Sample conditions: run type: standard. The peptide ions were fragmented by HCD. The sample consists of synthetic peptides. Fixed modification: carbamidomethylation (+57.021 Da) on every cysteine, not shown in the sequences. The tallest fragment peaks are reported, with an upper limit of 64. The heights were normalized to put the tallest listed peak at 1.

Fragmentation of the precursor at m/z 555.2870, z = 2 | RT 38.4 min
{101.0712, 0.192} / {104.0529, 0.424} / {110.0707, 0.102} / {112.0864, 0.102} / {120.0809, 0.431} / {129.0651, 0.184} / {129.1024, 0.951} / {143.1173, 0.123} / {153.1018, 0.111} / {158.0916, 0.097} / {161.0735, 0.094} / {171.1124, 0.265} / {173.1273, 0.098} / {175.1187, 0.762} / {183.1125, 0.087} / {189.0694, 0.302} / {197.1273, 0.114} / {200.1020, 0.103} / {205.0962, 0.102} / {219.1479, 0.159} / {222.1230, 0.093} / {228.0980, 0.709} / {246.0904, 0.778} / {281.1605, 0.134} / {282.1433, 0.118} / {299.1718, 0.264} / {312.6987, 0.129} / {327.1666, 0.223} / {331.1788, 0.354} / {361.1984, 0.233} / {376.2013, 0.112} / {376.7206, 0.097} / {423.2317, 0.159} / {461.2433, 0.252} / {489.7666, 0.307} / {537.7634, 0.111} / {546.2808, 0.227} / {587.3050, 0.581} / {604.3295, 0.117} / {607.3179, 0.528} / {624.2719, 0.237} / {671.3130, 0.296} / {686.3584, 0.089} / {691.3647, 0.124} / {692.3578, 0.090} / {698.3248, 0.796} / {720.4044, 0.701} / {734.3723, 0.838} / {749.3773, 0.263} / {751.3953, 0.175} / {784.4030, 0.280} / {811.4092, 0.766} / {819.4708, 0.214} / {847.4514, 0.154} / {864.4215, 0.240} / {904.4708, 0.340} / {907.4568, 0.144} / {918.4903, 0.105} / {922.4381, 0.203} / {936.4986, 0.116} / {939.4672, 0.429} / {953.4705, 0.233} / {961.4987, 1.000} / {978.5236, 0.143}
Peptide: MGGLFSRWR
Estimated probability: 0.99
Modifications: none
Molecular formula: C50H76N16O11S
Calculated monoisotopic mass: 1108.5600 Da
Mass error: -0.5 ppm
Share of listed intensity explained: 43%
Cleavages seen: 7 of 8
Precursor neutral mass: 1108.559 Da
Residues whose order the peaks leave open: S6-R7
Marked peaks:
mz,ion
104.0529,imm(M)
112.0864,imm(R-NH3)
120.0809,imm(F)
143.1173,int(GL-CO)
158.0916,y1-NH3
161.0735,a2
171.1124,int(GL)
175.1187,y1
189.0694,b2
246.0904,b3
361.1984,y2
376.2013,y5++
489.7666,y8++
546.2808,precursor-H2O++
587.3050,y4-NH3
604.3295,y4
734.3723,y5-NH3
749.3773,b7
751.3953,y5
847.4514,y6-NH3
904.4708,y7-NH3
961.4987,y8-NH3
978.5236,y8